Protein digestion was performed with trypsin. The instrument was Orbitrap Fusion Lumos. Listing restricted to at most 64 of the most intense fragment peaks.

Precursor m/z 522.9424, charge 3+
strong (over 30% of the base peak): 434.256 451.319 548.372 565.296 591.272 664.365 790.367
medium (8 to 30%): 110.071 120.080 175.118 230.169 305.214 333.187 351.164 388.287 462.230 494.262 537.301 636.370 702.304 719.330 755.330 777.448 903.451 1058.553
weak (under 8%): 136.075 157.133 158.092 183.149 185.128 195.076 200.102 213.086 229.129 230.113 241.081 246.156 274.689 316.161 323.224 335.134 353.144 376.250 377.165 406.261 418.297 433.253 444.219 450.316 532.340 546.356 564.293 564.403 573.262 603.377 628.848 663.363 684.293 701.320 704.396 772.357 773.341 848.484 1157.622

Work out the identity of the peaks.
int(LA-CO) 157.133, y1-NH3 158.092, y1 175.118, int(LA) 185.128, int(AQ) 200.102, y2-NH3 229.129, y2 246.156, intact tag 305.214, y3-NH3 316.161, y3 333.187, y6-H2O++ 351.164, a1 406.261, b1 434.256, y4-H2O 444.219, y4 462.230, a2 537.301, b2 565.296, y5-H2O 573.262, y5 591.272, a3 636.370, b3 664.365, y6-H2O 701.320, y6-NH3 702.304, y6 719.330, y7-H2O 772.357, y7-NH3 773.341, b4 777.448, y7 790.367, b5 848.484, y8 903.451

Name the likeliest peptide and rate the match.
[TMTpro]-EMVLAQEESAR, probability 99%

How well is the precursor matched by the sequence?
The calculated m/z equals 522.9421; accordingly, the error equals +0.6 ppm.